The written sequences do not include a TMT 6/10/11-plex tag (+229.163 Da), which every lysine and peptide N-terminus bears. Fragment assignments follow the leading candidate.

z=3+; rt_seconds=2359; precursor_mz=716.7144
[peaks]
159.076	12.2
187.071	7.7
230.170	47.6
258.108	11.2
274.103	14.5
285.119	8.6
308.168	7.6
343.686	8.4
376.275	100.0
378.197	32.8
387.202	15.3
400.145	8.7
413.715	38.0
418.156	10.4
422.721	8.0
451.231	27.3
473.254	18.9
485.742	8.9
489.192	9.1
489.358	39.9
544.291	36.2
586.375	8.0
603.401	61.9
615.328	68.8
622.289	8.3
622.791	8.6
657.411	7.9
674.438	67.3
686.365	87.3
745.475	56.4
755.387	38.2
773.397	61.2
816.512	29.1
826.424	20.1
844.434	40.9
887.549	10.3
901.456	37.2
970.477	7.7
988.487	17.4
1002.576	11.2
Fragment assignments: y1 +K at 376.275, y2 +I at 489.358, y3 +N at 603.401, y4 +A at 674.438, y5 +A at 745.475, y6 +A at 816.512, y7 +A at 887.549, y8 +D at 1002.576, b2 +NE at 473.254, b3 +A at 544.291, b4 +A at 615.328, b5 +A at 686.365, b6 +S at 773.397, b7 +A at 844.434, b8 +G at 901.456, b9 +S at 988.487, y3-NH3 at 586.375, y4-NH3 at 657.411, b6-H2O at 755.387, b7-H2O at 826.424, b9-H2O at 970.477, internal-AS at 159.076, internal-AD at 187.071, internal-ADA at 258.108, internal-SAD at 274.103, intact tag at 230.170
Top hit: NEAAASAGSSADAAAANIK
Match confidence: very strong
Lower-ranked matches: none in contention
Chemical formula: C83[13C]8H152N24[15N]2O33
Calculated monoisotopic mass: 2147.1224 Da
Explained intensity: 82%
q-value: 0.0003
Protein's organism: Drosophila melanogaster
Neutral mass: 2147.121 Da
Order taken from the database: N1-E2, S10-A11

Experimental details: organism=Drosophila melanogaster. Recorded for this sample: run type: fraction series; strain: w1118; material: thorax (skeletal muscle), male; mixed conditions: age 1 week and 8 weeks; fraction: 4. Protease: trypsin. Recorded with HCD fragmentation (instrument: Orbitrap Fusion).